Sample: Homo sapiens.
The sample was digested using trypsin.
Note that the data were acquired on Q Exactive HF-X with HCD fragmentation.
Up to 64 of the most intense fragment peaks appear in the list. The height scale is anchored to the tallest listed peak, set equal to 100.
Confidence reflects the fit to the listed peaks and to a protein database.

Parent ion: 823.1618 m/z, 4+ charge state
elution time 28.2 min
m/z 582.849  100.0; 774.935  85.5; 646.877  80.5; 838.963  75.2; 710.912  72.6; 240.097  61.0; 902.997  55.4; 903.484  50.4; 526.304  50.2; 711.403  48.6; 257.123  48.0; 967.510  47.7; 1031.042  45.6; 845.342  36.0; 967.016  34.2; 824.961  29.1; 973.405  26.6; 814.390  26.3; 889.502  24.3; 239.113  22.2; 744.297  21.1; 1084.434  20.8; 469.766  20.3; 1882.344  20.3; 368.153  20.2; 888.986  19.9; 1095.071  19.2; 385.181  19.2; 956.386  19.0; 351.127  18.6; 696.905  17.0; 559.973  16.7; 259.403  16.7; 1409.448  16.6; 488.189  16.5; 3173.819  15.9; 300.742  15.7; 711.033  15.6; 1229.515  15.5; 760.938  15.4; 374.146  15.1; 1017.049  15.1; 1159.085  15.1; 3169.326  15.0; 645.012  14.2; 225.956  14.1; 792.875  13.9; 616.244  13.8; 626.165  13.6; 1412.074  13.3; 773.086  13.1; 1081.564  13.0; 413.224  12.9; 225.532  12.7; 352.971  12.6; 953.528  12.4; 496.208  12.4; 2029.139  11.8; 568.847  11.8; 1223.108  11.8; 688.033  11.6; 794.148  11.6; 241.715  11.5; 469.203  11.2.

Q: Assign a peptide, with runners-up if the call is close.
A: RRQQQQLLIQQQQQQQQQQTQQNHMS (almost certain)

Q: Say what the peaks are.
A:
  582.849 b9(2+)
  774.935 b12(2+)
  646.877 b10(2+)
  838.963 b13(2+)
  710.912 b11(2+)
  902.997 b14(2+)
  526.304 b8(2+)
  257.123 QQ internal
  967.510 b15(2+) iso1
  1031.042 b16(2+)
  845.342 y7
  967.016 b15(2+)
  973.405 y8
  744.297 y6
  1084.434 y9-NH3
  469.766 b7(2+)
  1095.071 b17(2+)
  385.181 QQQ internal
  956.386 y8-NH3
  488.189 y4
  1229.515 y10
  374.146 y3
  1159.085 b18(2+)
  645.012 b15(3+)
  616.244 y5
  773.086 b18(3+)
  413.224 b6(2+)

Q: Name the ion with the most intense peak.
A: That peak, m/z 582.849, is b9(2+): the first 9 residues (RRQQQQLLI), charge 2+.

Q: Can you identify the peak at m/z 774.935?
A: At m/z 774.935: b12(2+), corresponding to the first 12 residues (RRQQQQLLIQQQ), charge 2+.

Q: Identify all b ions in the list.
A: b6, b7, b8, b9, b10, b11, b12, b13, b14, b15, b16, b17 and b18.